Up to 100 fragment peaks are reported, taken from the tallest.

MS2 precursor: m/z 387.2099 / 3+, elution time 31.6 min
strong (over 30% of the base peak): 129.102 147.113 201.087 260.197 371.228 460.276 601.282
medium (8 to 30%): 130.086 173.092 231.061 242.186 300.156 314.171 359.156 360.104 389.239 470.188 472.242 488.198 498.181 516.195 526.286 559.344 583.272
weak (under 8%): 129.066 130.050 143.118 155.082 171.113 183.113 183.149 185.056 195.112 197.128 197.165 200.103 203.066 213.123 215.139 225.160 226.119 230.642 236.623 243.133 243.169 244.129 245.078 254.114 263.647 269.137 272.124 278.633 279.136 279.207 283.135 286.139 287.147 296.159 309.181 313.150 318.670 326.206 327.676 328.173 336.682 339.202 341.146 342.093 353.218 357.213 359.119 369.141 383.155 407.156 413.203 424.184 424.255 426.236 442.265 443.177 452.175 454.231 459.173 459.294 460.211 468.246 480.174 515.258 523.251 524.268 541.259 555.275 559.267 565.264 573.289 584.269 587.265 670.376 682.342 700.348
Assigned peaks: 147.113 is y1, 260.197 is y2, 389.239 is y3, 460.276 is y4, 230.642 is y4^2, 559.344 is y5, 242.186 is b2, 357.213 is b3, 472.242 is b4, 236.623 is b4^2, 601.282 is b5, 700.348 is b6, 129.102 is y1-18, 130.086 is y1-17, 243.169 is y2-17, 371.228 is y3-18, 442.265 is y4-18, 670.376 is y6-18, 515.258 is y9-17^2, 225.160 is b2-17, 339.202 is b3-18, 454.231 is b4-18, 583.272 is b5-18, 682.342 is b6-18, 573.289 is a5, 143.118 is internal VA-28, 171.113 is internal VA, 173.092 is internal AQ[Deamidated]-28, 201.087 is internal AQ[Deamidated], 203.066 is internal DD-28, 215.139 is internal Q[Deamidated]L-28, 231.061 is internal DD, 243.133 is internal Q[Deamidated]L, 244.129 is internal KD, 245.078 is internal DE, 300.156 is internal EVA, 314.171 is internal AQ[Deamidated]L, 342.093 is internal DDE-18, 359.156 is internal KDD, 360.104 is internal DDE, 459.173 is internal DDEV, 488.198 is internal KDDE
First choice: LKDDEVAQ[Deamidated]LK 99%
Modifications: deamidation on Q8; Elemental formula: C50H86N12O19; Precursor error: -4.6 ppm; Explained intensity: 76%; Species: Homo sapiens; Observed mass: 1158.608 Da

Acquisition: The biological material was derived from Homo sapiens. Enzyme: trypsin. MS/MS fragmentation: HCD.